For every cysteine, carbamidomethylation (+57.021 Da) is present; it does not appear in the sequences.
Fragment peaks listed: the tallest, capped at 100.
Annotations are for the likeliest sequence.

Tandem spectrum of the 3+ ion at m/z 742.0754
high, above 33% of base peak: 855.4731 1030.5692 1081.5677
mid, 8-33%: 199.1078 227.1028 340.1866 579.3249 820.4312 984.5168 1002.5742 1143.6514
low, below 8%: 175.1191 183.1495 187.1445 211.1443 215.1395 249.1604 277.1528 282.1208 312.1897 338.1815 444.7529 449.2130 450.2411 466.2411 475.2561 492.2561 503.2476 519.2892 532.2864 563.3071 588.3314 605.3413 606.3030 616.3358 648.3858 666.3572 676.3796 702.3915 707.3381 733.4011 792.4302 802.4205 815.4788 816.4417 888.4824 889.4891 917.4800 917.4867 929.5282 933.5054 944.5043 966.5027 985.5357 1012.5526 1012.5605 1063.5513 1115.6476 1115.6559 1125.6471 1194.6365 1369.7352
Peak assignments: 1081.5677: y8, 855.4731: y6, 1030.5692: b10, 1143.6514: b11, 227.1028: internal-PE, 984.5168: y7, 820.4312: b8, 579.3249: y4, 1002.5742: a10, 199.1078: internal-PE-28, 340.1866: internal-LPE, 466.2411: y3, 676.3796: b6, 1115.6559: a11, 338.1815: y2, 802.4205: b8-18, 175.1191: y1, 917.4867: b9, 889.4891: a9, 733.4011: b7, 492.2561: internal-PLHGS, 648.3858: a6, 183.1495: internal-PL-28, 211.1443: internal-PL, 503.2476: internal-PELY, 1063.5513: y8-18, 966.5027: y7-18, 1012.5605: b10-18, 215.1395: b2, 450.2411: b9-18(2+), 1125.6471: b11-18, 187.1445: a2, 532.2864: y8-18(2+), 616.3358: internal-PELYL, 249.1604: internal-LY-28, 282.1208: internal-HGS, 277.1528: internal-LY, 449.2130: y3-17
Ranked matches:
#1 LTNPLHGSPLLPELYLQYR 0.99
Mods: none
Elemental formula: C104H162N26O28
Calculated mass: 2223.2052 Da
Precursor mass error: -0.4 ppm
Backbone bonds with an ion: 13 of 18

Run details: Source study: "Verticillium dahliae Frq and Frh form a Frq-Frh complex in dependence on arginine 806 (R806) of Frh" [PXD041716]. Sample from Verticillium dahliae JR2. The study tests whether the clock proteins Frq and Frh of the plant pathogenic fungus Verticillium dahliae form a complex, and whether this depends on arginine 806 of Frh. GFP pull-downs from strains expressing Frh-GFP or Frh(R806H)-GFP were compared with a wild-type control carrying free GFP, in three biological replicates. The proteins were cleaved with trypsin. The experiment used Q Exactive HF as its mass spectrometer. Charge deconvolution was applied to those fragments whose charge was readable.